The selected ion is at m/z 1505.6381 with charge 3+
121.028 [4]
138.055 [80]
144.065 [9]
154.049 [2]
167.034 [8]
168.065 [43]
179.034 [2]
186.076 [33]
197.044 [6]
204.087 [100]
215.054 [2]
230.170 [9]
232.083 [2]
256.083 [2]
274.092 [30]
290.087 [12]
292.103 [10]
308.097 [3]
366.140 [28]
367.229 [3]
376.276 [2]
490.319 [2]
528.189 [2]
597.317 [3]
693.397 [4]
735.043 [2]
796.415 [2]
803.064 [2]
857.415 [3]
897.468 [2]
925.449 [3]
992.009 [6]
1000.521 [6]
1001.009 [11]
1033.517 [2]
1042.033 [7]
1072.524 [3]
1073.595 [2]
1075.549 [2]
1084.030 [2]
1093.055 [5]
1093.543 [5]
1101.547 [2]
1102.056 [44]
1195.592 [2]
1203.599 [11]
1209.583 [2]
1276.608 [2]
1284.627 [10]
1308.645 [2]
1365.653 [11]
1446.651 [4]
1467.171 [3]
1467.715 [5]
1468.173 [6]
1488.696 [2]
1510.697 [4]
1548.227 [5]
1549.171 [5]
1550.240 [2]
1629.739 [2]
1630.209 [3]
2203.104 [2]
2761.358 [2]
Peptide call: (tmt)-HTEQAEFHVSDNK(tmt) carrying about 2515 Da of N-glycan of unsettled composition (highly likely)
What each peak is: [(138.055, "oxonium HexNAc fragment"), (144.065, "oxonium HexNAc fragment"), (168.065, "oxonium HexNAc-2H2O"), (186.076, "oxonium HexNAc-H2O"), (204.087, "oxonium HexNAc"), (230.170, "tag ion"), (366.140, "oxonium HexHexNAc"), (367.229, "b_1"), (376.276, "y_1"), (490.319, "y_2"), (528.189, "oxonium Hex2HexNAc"), (597.317, "b_3"), (735.043, "Y1+++"), (796.415, "b_5"), (925.449, "b_6"), (1000.521, "Y0++"), (1072.524, "b_7"), (1102.056, "Y1++"), (1203.599, "Y2++"), (1209.583, "b_8"), (1284.627, "Y3++"), (1308.645, "b_9"), (1365.653, "Y4++"), (1510.697, "b_11"), (2203.104, "Y1")]

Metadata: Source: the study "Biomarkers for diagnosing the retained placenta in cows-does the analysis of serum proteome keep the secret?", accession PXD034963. Sample from Bos taurus. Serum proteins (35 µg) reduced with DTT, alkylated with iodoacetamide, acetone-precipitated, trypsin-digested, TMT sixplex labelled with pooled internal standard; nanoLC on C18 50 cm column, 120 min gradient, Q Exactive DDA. The sample: material: serum; time: 12-24 h after calving; mixed groups: retained placenta and physiologic puerperium samples plus pooled internal standard. Protease: trypsin. The mass spectrometer used for acquisition was Q Exactive.